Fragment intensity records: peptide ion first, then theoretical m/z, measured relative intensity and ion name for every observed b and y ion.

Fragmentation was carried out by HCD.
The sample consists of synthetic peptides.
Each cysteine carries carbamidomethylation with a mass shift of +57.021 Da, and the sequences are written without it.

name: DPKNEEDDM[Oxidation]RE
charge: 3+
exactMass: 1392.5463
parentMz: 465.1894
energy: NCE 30
peakList:
  148.060: 9  # y1
  304.162: 18  # y2
  341.182: 10  # b3
  357.159: 24  # b6²⁺
  414.672: 16  # b7²⁺
  451.197: 59  # y3
  455.225: 22  # b4
  566.224: 63  # y4
  584.267: 52  # b5
  591.241: 16  # y9²⁺
  681.251: 100  # y5
  713.310: 12  # b6
  810.293: 18  # y6

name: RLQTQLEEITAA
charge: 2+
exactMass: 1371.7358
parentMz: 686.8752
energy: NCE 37
peakList:
  161.092: 18  # y2
  262.140: 9  # y3
  370.724: 4  # b6²⁺
  398.251: 12  # b3
  435.246: 5  # b7²⁺
  499.299: 8  # b4
  627.357: 40  # b5
  740.441: 32  # b6
  869.484: 51  # b7
  998.527: 100  # b8
  1111.611: 7  # b9

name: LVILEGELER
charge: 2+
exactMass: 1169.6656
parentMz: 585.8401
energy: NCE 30
peakList:
  175.119: 6  # y1
  213.160: 70  # b2
  304.162: 3  # y2
  326.244: 27  # b3
  417.246: 5  # y3
  423.222: 3  # y7²⁺
  439.328: 3  # b4
  479.764: 6  # y8²⁺
  546.288: 4  # y4
  568.370: 1  # b5
  603.310: 47  # y5
  732.352: 79  # y6
  845.436: 87  # y7
  958.520: 100  # y8
  1057.589: 7  # y9

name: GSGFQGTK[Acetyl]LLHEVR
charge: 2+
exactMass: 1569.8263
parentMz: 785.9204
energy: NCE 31
peakList:
  175.119: 12  # y1
  202.082: 1  # b3
  274.187: 27  # y2
  349.151: 8  # b4
  403.230: 20  # y3
  477.209: 2  # b5
  519.309: 2  # y8²⁺
  540.289: 41  # y4
  547.819: 10  # y9²⁺
  611.849: 7  # y10²⁺
  653.373: 32  # y5
  685.383: 7  # y11²⁺
  713.894: 9  # y12²⁺
  757.410: 7  # y13²⁺
  766.457: 27  # y6
  918.468: 2  # b9
  936.562: 24  # y7
  1037.610: 18  # y8
  1094.632: 100  # y9
  1168.611: 6  # b11
  1222.690: 34  # y10
  1297.654: 6  # b12
  1396.722: 2  # b13

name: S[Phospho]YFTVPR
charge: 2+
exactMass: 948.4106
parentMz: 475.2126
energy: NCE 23
peakList:
  175.119: 2  # y1
  272.172: 26  # y2
  310.182: 16  # y5²⁺
  331.069: 7  # b2
  371.240: 17  # y3
  391.713: 2  # y6²⁺
  472.288: 100  # y4
  478.137: 12  # b3
  579.185: 2  # b4
  619.356: 64  # y5
  782.420: 7  # y6

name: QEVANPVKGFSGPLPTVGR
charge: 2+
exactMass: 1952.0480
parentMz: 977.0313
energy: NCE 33
peakList:
  175.119: 12  # y1
  232.140: 10  # y2
  258.108: 31  # b2
  357.177: 21  # b3
  428.214: 10  # b4
  529.309: 30  # y5
  608.346: 13  # y12²⁺
  706.406: 21  # y14²⁺
  883.500: 28  # y9
  1030.568: 22  # y10
  1087.589: 100  # y11
  1215.684: 45  # y12
  1314.753: 11  # y13
  1411.806: 86  # y14
  1525.849: 16  # y15
  1596.886: 8  # y16